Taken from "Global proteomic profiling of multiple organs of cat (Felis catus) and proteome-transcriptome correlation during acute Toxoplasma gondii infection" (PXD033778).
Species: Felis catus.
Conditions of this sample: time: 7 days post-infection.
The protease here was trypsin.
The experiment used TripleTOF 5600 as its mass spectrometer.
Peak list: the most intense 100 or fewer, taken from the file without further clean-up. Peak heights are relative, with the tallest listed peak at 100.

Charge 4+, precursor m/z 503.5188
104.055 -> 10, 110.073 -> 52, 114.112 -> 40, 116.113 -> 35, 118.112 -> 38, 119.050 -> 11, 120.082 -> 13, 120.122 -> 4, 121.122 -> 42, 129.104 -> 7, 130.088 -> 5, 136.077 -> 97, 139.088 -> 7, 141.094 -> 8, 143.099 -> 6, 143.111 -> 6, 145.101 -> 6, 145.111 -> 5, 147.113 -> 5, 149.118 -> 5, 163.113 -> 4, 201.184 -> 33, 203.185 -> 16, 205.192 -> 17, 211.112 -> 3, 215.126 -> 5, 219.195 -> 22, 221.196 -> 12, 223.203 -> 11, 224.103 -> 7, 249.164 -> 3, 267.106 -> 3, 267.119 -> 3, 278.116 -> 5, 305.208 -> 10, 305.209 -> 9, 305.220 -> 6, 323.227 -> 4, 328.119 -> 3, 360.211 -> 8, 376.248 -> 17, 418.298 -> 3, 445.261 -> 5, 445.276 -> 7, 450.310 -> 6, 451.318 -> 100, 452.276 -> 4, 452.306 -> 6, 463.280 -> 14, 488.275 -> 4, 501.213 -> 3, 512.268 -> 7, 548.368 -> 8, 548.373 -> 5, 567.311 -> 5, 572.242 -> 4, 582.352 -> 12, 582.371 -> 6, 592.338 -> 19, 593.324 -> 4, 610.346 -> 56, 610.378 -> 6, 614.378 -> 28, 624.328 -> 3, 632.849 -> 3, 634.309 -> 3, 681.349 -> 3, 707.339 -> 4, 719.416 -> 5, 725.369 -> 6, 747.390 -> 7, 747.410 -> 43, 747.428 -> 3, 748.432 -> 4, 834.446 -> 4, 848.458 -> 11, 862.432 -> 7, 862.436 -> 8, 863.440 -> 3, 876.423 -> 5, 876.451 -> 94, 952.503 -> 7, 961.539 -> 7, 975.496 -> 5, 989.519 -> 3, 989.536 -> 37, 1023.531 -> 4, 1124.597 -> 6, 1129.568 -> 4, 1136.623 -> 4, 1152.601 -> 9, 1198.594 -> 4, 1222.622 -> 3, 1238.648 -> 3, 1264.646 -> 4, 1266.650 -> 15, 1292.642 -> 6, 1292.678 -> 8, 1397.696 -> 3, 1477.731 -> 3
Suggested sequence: [iTRAQ8plex]-ASFHELYNMYK[iTRAQ8plex]
Probability: 99%
Alternative assignments: none
Elemental formula: C79[13C]14H139N21[15N]2O24S
Precursor error: -1.7 ppm
Intensity explained: 65%
From protein: Unconventional myosin-VI (MYO6, A0ABI7XDY8)
Residues: 709-719
Protein's organism: Felis catus
Order taken from the database: none
Marked peaks:
  451.318 y1
  614.378 y2
  1264.646 y7
  376.248 b1
  463.280 b2
  610.346 b3
  747.410 b4
  876.451 b5
  989.536 b6
  1152.601 b7
  1266.650 b8
  1397.696 b9
  624.328 y7-NH3^2
  445.276 b2-H2O
  592.338 b3-H2O
  582.352 a3
  719.416 a4
  848.458 a5
  961.539 a6
  1124.597 a7
  1238.648 a8
  278.116 int. YN
  501.213 int. SFHE
  104.055 imm M
  110.073 imm H
  136.077 imm Y
  114.112 reporter ion
  116.113 reporter ion
  118.112 reporter ion
  120.122 reporter ion
  121.122 reporter ion